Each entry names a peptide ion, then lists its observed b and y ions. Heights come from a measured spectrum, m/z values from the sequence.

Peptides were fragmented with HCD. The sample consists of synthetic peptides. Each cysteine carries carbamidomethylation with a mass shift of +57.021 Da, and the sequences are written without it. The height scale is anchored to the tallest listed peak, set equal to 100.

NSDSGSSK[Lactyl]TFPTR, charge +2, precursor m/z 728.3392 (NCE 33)
{175.119, 40} "y1+"
{202.082, 47} "b2+"
{317.109, 12} "b3+"
{373.219, 100} "y3+"
{520.288, 42} "y4+"
{548.195, 5} "b6+"
{621.336, 48} "y5+"
{671.318, 11} "y12++"
{821.452, 25} "y6+"
{908.484, 47} "y7+"
{995.516, 42} "y8+"
{1052.537, 53} "y9+"
{1139.569, 78} "y10+"
{1254.596, 50} "y11+"

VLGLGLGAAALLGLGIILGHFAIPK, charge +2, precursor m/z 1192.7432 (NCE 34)
{147.113, 17} "y1+"
{213.160, 6} "b2+"
{244.166, 100} "y2+"
{357.250, 29} "y3+"
{440.287, 6} "b5+"
{575.355, 5} "y5+"
{610.392, 9} "b7+"
{681.429, 5} "b8+"
{752.466, 11} "b9+"
{1832.116, 14} "y19+"

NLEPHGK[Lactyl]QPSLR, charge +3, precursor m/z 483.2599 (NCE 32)
{175.119, 100} "y1+"
{228.134, 25} "b2+"
{236.648, 14} "y4++"
{288.203, 11} "y2+"
{472.288, 50} "y4+"
{497.775, 73} "y8++"
{546.301, 100} "y9++"
{591.289, 8} "b5+"
{600.346, 13} "y5+"
{610.823, 3} "y10++"
{667.365, 12} "y11++"
{800.462, 1} "y6+"
{857.484, 33} "y7+"
{994.543, 1} "y8+"
{1091.596, 3} "y9+"

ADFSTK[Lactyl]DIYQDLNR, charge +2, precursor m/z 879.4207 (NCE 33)
{175.119, 23} "y1+"
{187.071, 10} "b2+"
{289.162, 13} "y2+"
{334.140, 18} "b3+"
{402.246, 36} "y3+"
{421.172, 5} "b4+"
{517.273, 29} "y4+"
{645.331, 34} "y5+"
{669.338, 3} "y10++"
{808.395, 96} "y6+"
{837.362, 6} "b7+"
{921.479, 49} "y7+"
{1036.506, 100} "y8+"
{1236.622, 49} "y9+"
{1337.670, 31} "y10+"
{1424.702, 25} "y11+"
{1571.770, 2} "y12+"

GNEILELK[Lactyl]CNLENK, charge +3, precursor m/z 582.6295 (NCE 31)
{131.081, 8} "y2++"
{147.113, 83} "y1+"
{172.072, 91} "b2+"
{261.156, 72} "y2+"
{301.114, 100} "b3+"
{390.198, 33} "y3+"
{414.198, 38} "b4+"
{485.266, 6} "b8++"
{503.282, 34} "y4+"
{527.282, 6} "b5+"
{545.782, 11} "y8++"
{565.282, 1} "b9++"
{617.325, 44} "y5+"
{656.325, 19} "b6+"
{678.845, 4} "b11++"
{769.409, 13} "b7+"
{969.525, 1} "b8+"
{1129.556, 4} "b9+"
{1485.725, 1} "b12+"